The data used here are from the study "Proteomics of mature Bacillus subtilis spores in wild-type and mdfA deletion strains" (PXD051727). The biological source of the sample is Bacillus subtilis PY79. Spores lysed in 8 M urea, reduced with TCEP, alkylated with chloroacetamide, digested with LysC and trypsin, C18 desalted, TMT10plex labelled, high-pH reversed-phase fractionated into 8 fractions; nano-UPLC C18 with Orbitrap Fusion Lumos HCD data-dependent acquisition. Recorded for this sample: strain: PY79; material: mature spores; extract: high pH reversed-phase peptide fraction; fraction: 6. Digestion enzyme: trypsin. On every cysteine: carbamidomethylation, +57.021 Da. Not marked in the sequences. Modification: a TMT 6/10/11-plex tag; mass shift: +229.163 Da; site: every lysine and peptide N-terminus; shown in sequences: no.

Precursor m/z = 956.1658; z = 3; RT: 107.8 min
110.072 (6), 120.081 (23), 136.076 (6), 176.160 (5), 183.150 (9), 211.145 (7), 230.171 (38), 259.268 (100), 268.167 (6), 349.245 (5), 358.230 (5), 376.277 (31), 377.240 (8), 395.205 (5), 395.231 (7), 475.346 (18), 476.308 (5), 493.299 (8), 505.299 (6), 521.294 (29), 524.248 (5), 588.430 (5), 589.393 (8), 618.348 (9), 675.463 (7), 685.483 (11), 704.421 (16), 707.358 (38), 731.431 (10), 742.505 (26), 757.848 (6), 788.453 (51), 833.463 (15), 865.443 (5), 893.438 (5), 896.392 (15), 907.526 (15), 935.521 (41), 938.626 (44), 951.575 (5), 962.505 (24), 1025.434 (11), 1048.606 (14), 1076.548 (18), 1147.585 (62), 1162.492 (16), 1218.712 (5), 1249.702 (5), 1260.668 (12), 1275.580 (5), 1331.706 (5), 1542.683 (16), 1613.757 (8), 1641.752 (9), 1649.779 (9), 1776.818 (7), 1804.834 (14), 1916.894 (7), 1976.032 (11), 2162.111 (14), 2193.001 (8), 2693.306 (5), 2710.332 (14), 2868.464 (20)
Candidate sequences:
* AGYPLGFIVAPIYIHEGWEEGYR - 99%
Formula: C135[13C]4H197N30[15N]O35 | Monoisotopic mass: 2865.4693 Da | Organism: Bacillus subtilis | Neutral mass: 2865.476 Da | Residues the ladder does not order: A1-G2, V9-A10, P11-Y13, G17-E19, G21-R23
Peak identities: y3 at 395.205 | y4 at 524.248 | y7 at 896.392 | y8 at 1025.434 | y9 at 1162.492 | y10 at 1275.580 | b2 at 358.230 | b3 at 521.294 | b4 at 618.348 | b5 at 731.431 | b6 at 788.453 | b7 at 935.521 | b8 at 1048.606 | b10 at 1218.712 | a3 at 493.299 | a7 at 907.526 | int. PLG at 268.167 | imm H at 110.072 | imm F at 120.081 | imm Y at 136.076 | tag ion at 230.171
Further peaks fit a co-eluting peptide: VFLDEENAIATVQTGIPVGPLVK, 3+, precursor 956.89. Ions: y1 at 376.277 | y2 at 475.346 | b2 at 476.308 | y3 at 588.430 | b3 at 589.393 | y4 at 685.483 | b4 at 704.421 | y5 at 742.505 | b5 at 833.463 | y7 at 938.626 | b6 at 962.505 | b7 at 1076.548 | b8 at 1147.585 | b9 at 1260.668 | b10 at 1331.706